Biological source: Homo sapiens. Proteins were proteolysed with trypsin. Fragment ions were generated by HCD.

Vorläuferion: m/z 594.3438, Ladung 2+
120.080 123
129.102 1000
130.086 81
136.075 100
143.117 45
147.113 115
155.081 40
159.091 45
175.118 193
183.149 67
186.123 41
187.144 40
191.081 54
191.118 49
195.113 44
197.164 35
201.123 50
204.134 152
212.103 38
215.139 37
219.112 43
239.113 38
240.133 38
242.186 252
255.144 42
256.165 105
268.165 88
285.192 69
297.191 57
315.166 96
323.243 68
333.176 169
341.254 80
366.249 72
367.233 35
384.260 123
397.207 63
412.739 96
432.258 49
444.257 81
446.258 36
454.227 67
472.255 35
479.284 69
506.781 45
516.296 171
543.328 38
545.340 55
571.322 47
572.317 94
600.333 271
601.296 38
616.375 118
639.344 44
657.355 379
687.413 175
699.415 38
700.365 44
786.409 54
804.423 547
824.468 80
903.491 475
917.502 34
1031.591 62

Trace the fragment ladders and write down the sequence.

At charge 2+, a precursor m/z of 594.3438 gives a neutral mass of 1186.673 Da.

y series, reading in from the C-terminus, initial value water plus a proton (19.018):
y1 147.113: +128.095 = K
y2 204.134: +57.021 = G
y3 333.176: +129.042 = E
y4 446.258: +113.082 = L/I
y6 600.333: +154.075 = a gap, perhaps G + P
y7 657.355: +57.022 = G
y8 804.423: +147.068 = F
y9 903.491: +99.068 = V
y10 1031.591: +128.100 = K
Taking the last y ion from MH+ leaves 156.09 = a gap, perhaps R, or G + V

From the N-terminus, the b series, with one proton (1.007) as its origin:
b2 285.192: +284.185 = a gap, perhaps K + R
b3 384.260: +99.068 = V

These singly charged ions give only part of the sequence: [156.09]KVFG[154.075]LEGK. Mass does not tell L from I, so L stands for either.

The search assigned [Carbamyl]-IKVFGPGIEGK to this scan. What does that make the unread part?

[Carbamyl]-I weighs 156.090, for the gap of 156.09.
PG weighs 154.074, for the gap of 154.075.
Calculated mass 1186.671 Da; observed 1186.673 Da.

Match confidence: near certain
Ions assigned: 120.08 is Imm-F, 129.10 is a1, 130.09 is y1-NH3, 147.11 is y1, 155.08 is int. GP, 186.12 is y2-H2O, 204.13 is y2, 212.10 is int. GPG, 268.17 is b2-NH3, 285.19 is b2, 315.17 is y3-H2O, 333.18 is y3, 366.25 is b3-H2O, 367.23 is b3-NH3, 384.26 is b3, 397.21 is int. PGIE, 432.26 is int. KVFG, 446.26 is y4, 454.23 is int. PGIEG, 516.30 is y10 2+, 571.32 is b5-NH3, 600.33 is y6, 639.34 is y7-H2O, 657.36 is y7, 786.41 is y8-H2O, 804.42 is y8, 903.49 is y9, 1031.59 is y10